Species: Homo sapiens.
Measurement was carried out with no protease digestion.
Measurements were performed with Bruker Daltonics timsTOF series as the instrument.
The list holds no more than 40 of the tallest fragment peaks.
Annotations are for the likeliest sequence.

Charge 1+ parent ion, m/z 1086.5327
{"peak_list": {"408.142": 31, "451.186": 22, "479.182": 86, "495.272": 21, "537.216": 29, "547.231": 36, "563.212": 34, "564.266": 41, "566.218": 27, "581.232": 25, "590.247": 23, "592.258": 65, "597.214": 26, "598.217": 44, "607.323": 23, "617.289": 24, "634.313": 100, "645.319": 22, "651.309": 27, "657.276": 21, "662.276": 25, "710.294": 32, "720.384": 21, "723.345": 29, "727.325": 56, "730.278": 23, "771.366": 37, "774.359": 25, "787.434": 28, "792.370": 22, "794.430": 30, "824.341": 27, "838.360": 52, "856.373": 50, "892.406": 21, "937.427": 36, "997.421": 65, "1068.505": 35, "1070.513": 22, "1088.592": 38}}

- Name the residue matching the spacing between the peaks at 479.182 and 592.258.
  Here the gap is 113.076, a match for leucine or isoleucine (L/I) with its residue mass of 113.084.

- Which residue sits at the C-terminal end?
  L/I, leucine or isoleucine.

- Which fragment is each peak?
  y4 495.272
y7 794.430
b3 408.142
b4 479.182
b5 592.258
b7 856.373
b7-H2O 838.360
b8-H2O 937.427
a4 451.186
a5 564.266
precursor-H2O 1068.505

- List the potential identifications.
  - YEDALYTVL (secure, 99%)

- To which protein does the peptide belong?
  Protein unc-13 homolog D (UNC13D, Q70J99), residues 56 to 64.

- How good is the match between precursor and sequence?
  Referenced to the computed m/z of 1086.5354, the error is -2.5 ppm.

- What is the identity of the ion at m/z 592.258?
  m/z 592.258 = b5; the first 5 residues (YEDAL), charge 1+.